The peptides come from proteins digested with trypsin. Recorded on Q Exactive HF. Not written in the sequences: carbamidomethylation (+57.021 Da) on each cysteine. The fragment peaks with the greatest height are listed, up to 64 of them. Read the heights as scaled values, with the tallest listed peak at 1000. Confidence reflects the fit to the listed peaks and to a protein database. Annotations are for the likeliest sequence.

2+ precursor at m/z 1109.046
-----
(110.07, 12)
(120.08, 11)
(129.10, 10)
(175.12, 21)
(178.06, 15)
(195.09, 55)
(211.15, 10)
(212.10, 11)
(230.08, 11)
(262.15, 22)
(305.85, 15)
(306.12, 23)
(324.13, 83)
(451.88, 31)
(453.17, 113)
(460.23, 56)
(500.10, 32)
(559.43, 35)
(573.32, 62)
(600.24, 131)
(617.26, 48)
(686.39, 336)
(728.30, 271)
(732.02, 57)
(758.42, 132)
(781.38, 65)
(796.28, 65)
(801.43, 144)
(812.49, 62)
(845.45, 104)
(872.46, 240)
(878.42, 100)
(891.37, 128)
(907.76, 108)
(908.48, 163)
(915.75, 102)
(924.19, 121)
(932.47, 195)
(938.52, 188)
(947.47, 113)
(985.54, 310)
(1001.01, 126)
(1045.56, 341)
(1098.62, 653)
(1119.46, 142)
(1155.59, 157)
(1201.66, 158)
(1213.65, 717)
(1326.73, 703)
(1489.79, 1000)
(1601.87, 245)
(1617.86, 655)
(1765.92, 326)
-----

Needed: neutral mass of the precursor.
Applying (m/z − 1.00728) × 2 yields 2216.077 Da.

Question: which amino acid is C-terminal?
Arginine (R)

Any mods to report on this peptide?
Modifications to report: none.

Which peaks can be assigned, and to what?
110.07 -> imm. H | 120.08 -> imm. F | 175.12 -> y1 | 195.09 -> b2 | 306.12 -> b3-H2O | 324.13 -> b3 | 453.17 -> b4 | 460.23 -> y4 | 573.32 -> y5 | 600.24 -> b5 | 686.39 -> y6 | 728.30 -> b6 | 801.43 -> y7 | 872.46 -> y8 | 891.37 -> b7 | 985.54 -> y9 | 1098.62 -> y10 | 1119.46 -> b9 | 1213.65 -> y11 | 1326.73 -> y12 | 1489.79 -> y13 | 1617.86 -> y14

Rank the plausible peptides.
GHEEFQYLDLIADIINNGR [very likely, 90%]

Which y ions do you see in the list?
y1, y4, y5, y6, y7, y8, y9, y10, y11, y12, y13 and y14.

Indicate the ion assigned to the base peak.
The ion at m/z 1489.79 is y13, corresponding to the last 13 residues (YLDLIADIINNGR), charge 1+.

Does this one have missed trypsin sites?
There are none.